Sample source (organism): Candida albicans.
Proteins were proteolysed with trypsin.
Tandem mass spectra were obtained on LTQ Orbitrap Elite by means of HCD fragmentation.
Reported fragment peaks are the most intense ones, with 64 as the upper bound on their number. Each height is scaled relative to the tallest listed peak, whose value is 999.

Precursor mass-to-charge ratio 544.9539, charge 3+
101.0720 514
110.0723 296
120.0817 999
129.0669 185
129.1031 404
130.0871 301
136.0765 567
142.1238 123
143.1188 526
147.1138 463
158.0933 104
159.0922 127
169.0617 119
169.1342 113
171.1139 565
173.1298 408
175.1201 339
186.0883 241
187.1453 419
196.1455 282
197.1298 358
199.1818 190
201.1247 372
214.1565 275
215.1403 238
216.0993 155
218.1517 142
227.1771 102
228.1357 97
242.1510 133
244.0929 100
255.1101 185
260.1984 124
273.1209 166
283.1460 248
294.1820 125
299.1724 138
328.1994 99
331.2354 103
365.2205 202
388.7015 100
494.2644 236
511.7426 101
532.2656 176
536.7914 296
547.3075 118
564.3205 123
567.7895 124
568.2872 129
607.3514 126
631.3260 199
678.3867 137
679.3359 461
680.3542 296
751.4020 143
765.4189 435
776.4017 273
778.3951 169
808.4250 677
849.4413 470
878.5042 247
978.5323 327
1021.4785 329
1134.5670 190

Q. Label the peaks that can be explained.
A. y1 = 147.1138; y2 = 218.1517; y3 = 365.2205; y4 = 494.2644; y5 = 631.3260; y6 = 778.3951; y8 = 1021.4785; y9 = 1134.5670; y9++ = 567.7895; b2 = 171.1139; b3 = 299.1724; y1-H2O = 129.1031; y1-NH3 = 130.0871; y2-NH3 = 201.1247; a2 = 143.1188; int(GQS-H2O) = 255.1101; int(GQS) = 273.1209; Q immonium = 101.0720; H immonium = 110.0723; F immonium = 120.0817; y9++ iso1 = 568.2872

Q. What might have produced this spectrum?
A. LGQSLIDQFHEFAK
Confidence in the match: 0.99
Competing matches: none found

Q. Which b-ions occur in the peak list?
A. b2 and b3.

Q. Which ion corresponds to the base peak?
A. m/z 120.0817 is due to F immonium, that is, the immonium ion of phenylalanine.

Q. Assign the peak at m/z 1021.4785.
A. The signal at m/z 1021.4785 is annotated y8: the last 8 residues (DQFHEFAK), charge 1+.

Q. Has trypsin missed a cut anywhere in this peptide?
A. Zero missed sites.